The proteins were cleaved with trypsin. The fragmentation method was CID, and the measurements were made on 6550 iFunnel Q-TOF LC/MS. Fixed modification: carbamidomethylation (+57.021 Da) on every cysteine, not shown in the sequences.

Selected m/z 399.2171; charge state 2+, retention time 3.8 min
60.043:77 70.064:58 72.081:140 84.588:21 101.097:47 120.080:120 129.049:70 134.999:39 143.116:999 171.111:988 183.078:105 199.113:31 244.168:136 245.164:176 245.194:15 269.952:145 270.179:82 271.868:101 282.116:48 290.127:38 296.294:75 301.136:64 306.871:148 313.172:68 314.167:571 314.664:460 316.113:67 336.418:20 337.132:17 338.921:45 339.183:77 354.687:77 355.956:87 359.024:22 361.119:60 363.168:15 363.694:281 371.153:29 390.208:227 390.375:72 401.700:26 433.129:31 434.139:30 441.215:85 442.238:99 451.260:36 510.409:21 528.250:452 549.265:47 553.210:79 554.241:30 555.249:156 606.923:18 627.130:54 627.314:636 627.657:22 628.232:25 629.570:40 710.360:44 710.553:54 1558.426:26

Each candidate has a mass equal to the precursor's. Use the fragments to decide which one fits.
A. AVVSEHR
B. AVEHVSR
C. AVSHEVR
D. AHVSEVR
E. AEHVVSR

A, namely AVVSEHR.

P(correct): 85%
Peak annotations: 441.22 -> y3, 528.25 -> y4, 627.31 -> y5, 314.17 -> y5++, 363.69 -> y6++, 171.11 -> b2, 270.18 -> b3, 354.69 -> y6-H2O++, 143.12 -> a2, 390.21 -> parent-H2O++, 60.04 -> Imm-S, 72.08 -> Imm-V